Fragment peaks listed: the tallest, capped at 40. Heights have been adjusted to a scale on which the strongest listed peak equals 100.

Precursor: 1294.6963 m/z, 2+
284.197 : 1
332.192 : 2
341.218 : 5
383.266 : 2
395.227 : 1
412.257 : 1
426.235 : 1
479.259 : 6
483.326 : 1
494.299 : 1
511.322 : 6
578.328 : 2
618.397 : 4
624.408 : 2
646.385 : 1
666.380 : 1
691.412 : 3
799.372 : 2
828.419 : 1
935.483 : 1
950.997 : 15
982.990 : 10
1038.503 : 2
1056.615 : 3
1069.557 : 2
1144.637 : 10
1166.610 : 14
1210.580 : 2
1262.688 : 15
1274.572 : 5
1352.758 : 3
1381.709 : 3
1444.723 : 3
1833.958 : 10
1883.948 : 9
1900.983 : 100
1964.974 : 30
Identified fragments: 332.192 y3 +GQK; 479.259 y4 +F; 578.328 y5 +V; 691.412 y6 +L; 828.419 y7 +D[Cation:Na]; 1069.557 y9 +LQ; 1166.610 y10 +P; 1964.974 y19; 982.990 y19^2+; 341.218 b3 +LVQ; 511.322 b5 +IG; 624.408 b6 +I; 1900.983 y19-CH4SO; 950.997 y19-CH4SO^2+; 494.299 b5-NH3; 483.326 a5; 1262.688 precursor-CH4SO^2+; 284.197 int(IGI); 412.257 int(QIGI)
Top candidate: LVQIGIPGGGAVM[Oxidation]NVPLQDLVFGQK, carrying a sodium ion in place of a proton (+21.982 Da) at an undetermined site (30%) / LVQIGIP[Oxidation]GGGAVMNVPLQDLVFGQK with a sodium ion in place of a proton (+21.982 Da); the site is not settled (5%)
Measured neutral mass: 2587.378 Da

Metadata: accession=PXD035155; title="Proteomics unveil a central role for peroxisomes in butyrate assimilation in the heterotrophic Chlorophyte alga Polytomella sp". Material from Polytomella sp. SAG 198.80 was analysed. Sample details: strain: SAG 198.80; material: cells; medium: HBP medium with butyrate (1 gC/L); time: exponential growth phase. Cleaved with trypsin. Spectrometer: Q Exactive HF.